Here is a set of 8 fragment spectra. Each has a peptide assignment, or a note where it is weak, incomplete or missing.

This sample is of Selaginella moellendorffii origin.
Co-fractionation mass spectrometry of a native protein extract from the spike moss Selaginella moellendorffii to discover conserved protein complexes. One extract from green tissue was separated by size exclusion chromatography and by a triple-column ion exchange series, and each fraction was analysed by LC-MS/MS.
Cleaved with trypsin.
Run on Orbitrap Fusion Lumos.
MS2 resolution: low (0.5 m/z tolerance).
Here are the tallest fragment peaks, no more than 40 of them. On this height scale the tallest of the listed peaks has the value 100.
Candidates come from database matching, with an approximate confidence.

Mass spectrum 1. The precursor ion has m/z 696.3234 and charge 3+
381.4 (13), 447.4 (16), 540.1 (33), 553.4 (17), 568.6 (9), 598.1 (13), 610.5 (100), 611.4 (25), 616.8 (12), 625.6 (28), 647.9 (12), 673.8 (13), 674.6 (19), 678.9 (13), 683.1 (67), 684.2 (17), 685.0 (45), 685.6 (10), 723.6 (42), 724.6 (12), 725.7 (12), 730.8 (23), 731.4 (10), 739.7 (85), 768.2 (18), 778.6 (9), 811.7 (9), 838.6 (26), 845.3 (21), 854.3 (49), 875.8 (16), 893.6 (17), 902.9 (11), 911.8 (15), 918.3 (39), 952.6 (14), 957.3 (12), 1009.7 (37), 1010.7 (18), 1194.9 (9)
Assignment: KHDPTQADGQGNDLGSQYR 0.50 / KHDPTQADGQGNDIGSQYR 0.50
Leucine and isoleucine cannot be told apart here.
Observed mass: 2085.948 Da
Identified fragments for the first candidate:
381.4: b3
447.4: b8^2+
540.1: b10^2+
553.4: y4
568.6: b11^2+
598.1: y11^2+
610.5: y5
611.4: y5 isotope
625.6: b12^2+
683.1: b13^2+
723.6: y6
724.6: y6 isotope
739.7: b14^2+
768.2: b15^2+
778.6: b7
811.7: b16^2+
838.6: y7
854.3: y16^2+
875.8: b17^2+
893.6: b8
911.8: y17^2+
952.6: y8
957.3: b18^2+
1009.7: y9
1010.7: y9 isotope

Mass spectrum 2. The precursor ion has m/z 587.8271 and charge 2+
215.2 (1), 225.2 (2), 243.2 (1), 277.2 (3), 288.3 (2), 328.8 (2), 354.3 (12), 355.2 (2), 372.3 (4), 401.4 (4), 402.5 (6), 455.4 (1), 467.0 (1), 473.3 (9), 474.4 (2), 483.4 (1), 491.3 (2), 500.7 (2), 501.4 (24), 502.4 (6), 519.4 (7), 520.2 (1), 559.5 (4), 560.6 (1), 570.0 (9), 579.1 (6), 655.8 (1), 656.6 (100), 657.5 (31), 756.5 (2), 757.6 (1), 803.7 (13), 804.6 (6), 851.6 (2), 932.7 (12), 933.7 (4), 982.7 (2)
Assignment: ELEFPGTLLR 0.99
Molecular formula: C54H87N13O16
Backbone bonds with an ion: 6 of 9
Observed mass: 1173.640 Da
Identified fragments:
225.2: b2-H2O
288.3: y2
354.3: b3-H2O
355.2: b3-H2O isotope
372.3: b3
401.4: y3
402.5: y7^2+
501.4: b4-H2O
519.4: b4
520.2: b4 isotope
559.5: y5
560.6: y5 isotope
579.1: p-H2O^2+
656.6: y6
657.5: y6 isotope
756.5: b7-H2O
757.6: b7-H2O isotope
803.7: y7
804.6: y7 isotope
932.7: y8
933.7: y8 isotope

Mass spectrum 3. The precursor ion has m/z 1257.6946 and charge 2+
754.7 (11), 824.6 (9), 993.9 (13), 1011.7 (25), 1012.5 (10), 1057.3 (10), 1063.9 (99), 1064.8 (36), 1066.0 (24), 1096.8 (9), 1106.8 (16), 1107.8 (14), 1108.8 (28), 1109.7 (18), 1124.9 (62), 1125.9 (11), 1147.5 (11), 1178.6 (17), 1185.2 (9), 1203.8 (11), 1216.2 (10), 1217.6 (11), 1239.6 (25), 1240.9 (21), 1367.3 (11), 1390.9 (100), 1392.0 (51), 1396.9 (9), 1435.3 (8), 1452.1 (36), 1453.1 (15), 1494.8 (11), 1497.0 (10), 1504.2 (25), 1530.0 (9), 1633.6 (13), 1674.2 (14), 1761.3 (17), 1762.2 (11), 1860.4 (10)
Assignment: SGGLLGGIVSGLLPDDPPELNPVLGK 0.90
Molecular formula: C113H188N28O36
Backbone bonds with an ion: 7 of 25
Observed mass: 2513.375 Da
Identified fragments:
754.7: b9
993.9: b12-H2O
1011.7: b12
1012.5: b12 isotope
1063.9: y10
1064.8: y10 isotope
1106.8: b13-H2O
1124.9: b13
1125.9: b13 isotope
1178.6: y11
1203.8: b14-H2O
1390.9: y13
1392.0: y13 isotope
1452.1: b16
1453.1: b16 isotope
1504.2: y14
1674.2: y16
1761.3: y17
1762.2: y17 isotope
1860.4: y18

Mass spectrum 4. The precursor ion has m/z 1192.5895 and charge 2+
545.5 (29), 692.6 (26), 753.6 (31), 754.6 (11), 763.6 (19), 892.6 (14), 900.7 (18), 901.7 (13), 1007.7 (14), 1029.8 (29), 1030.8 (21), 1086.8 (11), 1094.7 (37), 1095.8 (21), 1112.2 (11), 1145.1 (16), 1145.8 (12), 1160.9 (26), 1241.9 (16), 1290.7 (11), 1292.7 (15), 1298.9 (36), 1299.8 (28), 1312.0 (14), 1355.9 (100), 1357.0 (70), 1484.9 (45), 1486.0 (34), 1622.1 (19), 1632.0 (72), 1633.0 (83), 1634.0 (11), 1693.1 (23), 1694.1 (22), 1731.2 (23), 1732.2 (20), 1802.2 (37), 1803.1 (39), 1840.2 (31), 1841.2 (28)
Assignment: GDLLAIAVFEGGM[Oxidation]SDEAFGILDK 0.99
Molecular formula: C106H166N24O36S
Backbone bonds with an ion: 13 of 22
Observed mass: 2383.164 Da
Identified fragments:
545.5: y5
692.6: y6
753.6: b8
754.6: b8 isotope
763.6: y7
892.6: y8
900.7: b9
901.7: b9 isotope
1007.7: y9
1029.8: b10
1030.8: b10 isotope
1086.8: b11
1094.7: y10
1095.8: y10 isotope
1241.9: y11
1290.7: b13
1298.9: y12
1299.8: y12 isotope
1355.9: y13
1357.0: y13 isotope
1484.9: y14
1486.0: y14 isotope
1622.1: b16
1632.0: y15
1633.0: y15 isotope
1693.1: b17
1694.1: b17 isotope
1731.2: y16
1732.2: y16 isotope
1802.2: y17
1803.1: y17 isotope
1840.2: b18
1841.2: b18 isotope

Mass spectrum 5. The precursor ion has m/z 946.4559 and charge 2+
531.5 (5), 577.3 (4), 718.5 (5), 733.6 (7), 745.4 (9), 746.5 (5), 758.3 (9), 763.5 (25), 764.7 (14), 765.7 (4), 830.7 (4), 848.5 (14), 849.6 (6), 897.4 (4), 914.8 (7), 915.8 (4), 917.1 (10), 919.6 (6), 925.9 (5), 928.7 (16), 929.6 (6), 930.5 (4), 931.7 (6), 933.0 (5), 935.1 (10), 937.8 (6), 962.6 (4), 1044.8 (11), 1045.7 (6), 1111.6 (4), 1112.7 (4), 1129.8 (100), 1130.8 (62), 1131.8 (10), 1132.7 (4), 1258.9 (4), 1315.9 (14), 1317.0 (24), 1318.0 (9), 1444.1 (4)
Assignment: VYDAQGEPALDTTENLR 0.99
Molecular formula: C80H126N22O31
Backbone bonds with an ion: 9 of 16
Observed mass: 1890.897 Da
Identified fragments:
531.5: y4
577.3: b5
733.6: y6
745.4: b7-H2O
758.3: y14^2+
763.5: b7
764.7: b7 isotope
830.7: y7-H2O
848.5: y7
849.6: y7 isotope
897.4: y16^2+
931.7: b9
937.8: p-H2O^2+
1044.8: b10
1045.7: b10 isotope
1112.7: y10-NH3
1129.8: y10
1130.8: y10 isotope
1258.9: y11
1315.9: y12

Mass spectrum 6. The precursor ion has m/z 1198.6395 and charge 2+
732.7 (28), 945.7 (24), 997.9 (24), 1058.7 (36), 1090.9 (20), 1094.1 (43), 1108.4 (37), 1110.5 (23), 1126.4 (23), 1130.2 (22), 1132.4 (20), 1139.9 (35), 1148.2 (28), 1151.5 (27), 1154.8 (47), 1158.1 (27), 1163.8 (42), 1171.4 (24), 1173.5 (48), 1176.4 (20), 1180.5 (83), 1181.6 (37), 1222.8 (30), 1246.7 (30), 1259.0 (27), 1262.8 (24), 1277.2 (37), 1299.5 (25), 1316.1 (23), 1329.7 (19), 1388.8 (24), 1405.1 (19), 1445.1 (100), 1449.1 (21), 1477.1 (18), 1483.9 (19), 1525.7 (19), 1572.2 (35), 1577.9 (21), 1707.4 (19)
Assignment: ISFYLTNIGEEALNVASAAALTK 0.60
Observed mass: 2395.264 Da
Identified fragments:
732.7: y8
945.7: y10
1058.7: y11
1259.0: y13
1445.1: y15

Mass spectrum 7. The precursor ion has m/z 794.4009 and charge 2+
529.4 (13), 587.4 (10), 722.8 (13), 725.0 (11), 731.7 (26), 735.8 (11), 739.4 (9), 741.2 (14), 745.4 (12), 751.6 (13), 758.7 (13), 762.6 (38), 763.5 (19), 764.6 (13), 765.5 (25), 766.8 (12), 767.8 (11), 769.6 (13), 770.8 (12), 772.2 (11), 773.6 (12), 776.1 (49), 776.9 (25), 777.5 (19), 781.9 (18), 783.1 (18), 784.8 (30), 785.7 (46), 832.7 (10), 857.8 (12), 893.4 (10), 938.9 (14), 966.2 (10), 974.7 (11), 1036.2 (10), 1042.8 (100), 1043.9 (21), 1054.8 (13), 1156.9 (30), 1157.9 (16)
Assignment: M[Oxidation]GNINPLTGSNGQIR 0.90
Molecular formula: C64H110N22O23S
Backbone bonds with an ion: 5 of 14
Source protein: Peroxidase (SELMODRAFT_101253, D8RT10)
Protein's organism: Selaginella moellendorffii
Observed mass: 1586.787 Da
Identified fragments:
529.4: b5-NH3
587.4: y5
731.7: y7
785.7: p-H2O^2+
832.7: y8
857.8: b8
1042.8: y10
1043.9: y10 isotope
1156.9: y11
1157.9: y11 isotope

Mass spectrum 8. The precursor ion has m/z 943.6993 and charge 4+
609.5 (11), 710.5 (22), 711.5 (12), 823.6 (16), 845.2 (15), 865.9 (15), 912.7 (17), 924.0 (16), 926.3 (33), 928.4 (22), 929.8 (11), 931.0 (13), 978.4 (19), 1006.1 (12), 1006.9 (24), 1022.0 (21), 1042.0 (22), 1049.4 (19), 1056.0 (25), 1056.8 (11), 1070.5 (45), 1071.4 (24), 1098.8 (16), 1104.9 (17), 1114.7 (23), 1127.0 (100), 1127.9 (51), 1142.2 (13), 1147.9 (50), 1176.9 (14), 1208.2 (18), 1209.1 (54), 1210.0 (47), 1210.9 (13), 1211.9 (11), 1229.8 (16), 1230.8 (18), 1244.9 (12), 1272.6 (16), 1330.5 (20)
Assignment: AFVDHYYSLFDTNRPALAGLYQDGSM[Oxidation]LTFEGEK 0.90
Molecular formula: C171H247N41O54S
Backbone bonds with an ion: 8 of 32
Source protein: NTF2 domain-containing protein (SELMODRAFT_169222, D8R9N0)
Protein's organism: Selaginella moellendorffii
Observed mass: 3770.768 Da
Identified fragments:
609.5: y5
710.5: y6
711.5: y6 isotope
823.6: y7
1006.1: b17^2+
1022.0: y19^2+ or b27^3+
1070.5: b19^2+
1114.7: y10
1127.0: b20^2+
1229.8: y11
1272.6: b22^2+